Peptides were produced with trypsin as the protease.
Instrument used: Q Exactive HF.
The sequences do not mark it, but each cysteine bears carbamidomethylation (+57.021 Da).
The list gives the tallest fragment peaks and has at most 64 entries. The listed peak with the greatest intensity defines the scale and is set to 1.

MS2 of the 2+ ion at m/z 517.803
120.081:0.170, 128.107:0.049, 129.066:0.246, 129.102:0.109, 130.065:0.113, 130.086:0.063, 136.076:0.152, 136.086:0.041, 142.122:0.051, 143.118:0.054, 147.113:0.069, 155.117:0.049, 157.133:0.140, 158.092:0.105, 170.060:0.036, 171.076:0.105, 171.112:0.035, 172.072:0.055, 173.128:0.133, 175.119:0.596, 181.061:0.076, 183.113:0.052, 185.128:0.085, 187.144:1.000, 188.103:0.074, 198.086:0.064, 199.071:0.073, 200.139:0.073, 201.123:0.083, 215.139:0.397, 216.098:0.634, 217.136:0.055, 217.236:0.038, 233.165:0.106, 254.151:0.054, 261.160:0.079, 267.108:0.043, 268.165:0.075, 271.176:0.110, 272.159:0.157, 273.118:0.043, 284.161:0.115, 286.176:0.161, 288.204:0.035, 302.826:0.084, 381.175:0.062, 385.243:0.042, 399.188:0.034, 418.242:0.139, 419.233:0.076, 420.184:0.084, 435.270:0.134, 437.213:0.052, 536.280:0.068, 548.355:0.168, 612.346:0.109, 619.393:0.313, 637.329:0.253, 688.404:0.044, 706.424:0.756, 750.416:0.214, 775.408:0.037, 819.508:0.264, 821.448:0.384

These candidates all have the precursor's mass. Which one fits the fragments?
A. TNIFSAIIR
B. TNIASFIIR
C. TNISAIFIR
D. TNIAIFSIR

Option C. b and y ions matched in the spectrum: 5 for A, 6 for B, 8 for C and 5 for D.

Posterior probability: 0.99
Annotation: 175.119 y1 | 288.204 y2 | 435.270 y3 | 548.355 y4 | 619.393 y5 | 706.424 y6 | 819.508 y7 | 216.098 b2 | 158.092 y1-NH3 | 271.176 y2-NH3 | 418.242 y3-NH3 | 198.086 b2-H2O | 199.071 b2-NH3 | 399.188 b4-NH3 | 188.103 a2 | 254.151 internal ISA-H2O | 272.159 internal ISA | 385.243 internal ISAI | 120.081 Imm-F
Probable second peptide in the scan: TLAITVFDR, 2+, precursor 518.29. Ions: 215.139 b2 | 286.176 b3 | 437.213 y3 | 536.280 y4 | 637.329 y5 | 750.416 y6 | 821.448 y7